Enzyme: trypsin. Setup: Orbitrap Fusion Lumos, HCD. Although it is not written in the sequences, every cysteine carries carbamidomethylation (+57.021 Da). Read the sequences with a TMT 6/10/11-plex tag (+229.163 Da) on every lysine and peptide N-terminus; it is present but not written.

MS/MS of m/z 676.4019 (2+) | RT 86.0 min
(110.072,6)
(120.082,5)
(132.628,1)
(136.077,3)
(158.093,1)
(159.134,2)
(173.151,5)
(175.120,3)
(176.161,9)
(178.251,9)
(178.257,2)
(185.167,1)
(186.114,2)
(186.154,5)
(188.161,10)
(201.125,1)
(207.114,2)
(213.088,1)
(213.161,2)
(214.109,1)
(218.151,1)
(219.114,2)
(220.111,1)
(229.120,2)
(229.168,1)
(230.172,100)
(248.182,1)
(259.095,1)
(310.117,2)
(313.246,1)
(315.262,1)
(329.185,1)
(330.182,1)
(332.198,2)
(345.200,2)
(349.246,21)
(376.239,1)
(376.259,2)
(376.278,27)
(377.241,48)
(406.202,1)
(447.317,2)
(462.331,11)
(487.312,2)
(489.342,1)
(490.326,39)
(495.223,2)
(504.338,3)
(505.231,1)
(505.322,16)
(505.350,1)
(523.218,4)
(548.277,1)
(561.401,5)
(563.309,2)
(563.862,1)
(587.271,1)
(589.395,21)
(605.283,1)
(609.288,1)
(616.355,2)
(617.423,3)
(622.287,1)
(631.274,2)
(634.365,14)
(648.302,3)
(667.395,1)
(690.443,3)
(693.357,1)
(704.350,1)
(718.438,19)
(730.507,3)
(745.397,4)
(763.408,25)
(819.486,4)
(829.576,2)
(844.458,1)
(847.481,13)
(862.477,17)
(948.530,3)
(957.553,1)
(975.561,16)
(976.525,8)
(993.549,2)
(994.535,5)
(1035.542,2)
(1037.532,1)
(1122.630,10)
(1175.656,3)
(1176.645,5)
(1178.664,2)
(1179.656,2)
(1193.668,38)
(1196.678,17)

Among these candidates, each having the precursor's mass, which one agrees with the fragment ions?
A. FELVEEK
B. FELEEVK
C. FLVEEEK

It is C, FLVEEEK.

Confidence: 99%
Peak labels: y1 at 376.278; y2 at 505.322; y3 at 634.365; y4 at 763.408; y5 at 862.477; y6 at 975.561; b1 at 377.241; b2 at 490.326; b3 at 589.395; b4 at 718.438; b5 at 847.481; b6 at 976.525; y2-H2O at 487.312; y3-H2O at 616.355; y4-H2O at 745.397; y6-H2O at 957.553; a1 at 349.246; a2 at 462.331; a3 at 561.401; a4 at 690.443; a5 at 819.486; a6 at 948.530; precursor-H2O^2 at 667.395; LV-CO internal at 185.167; VE-CO internal at 201.125; LV internal at 213.161; VE internal at 229.120; EE internal at 259.095; Imm-F at 120.082; intact tag at 230.172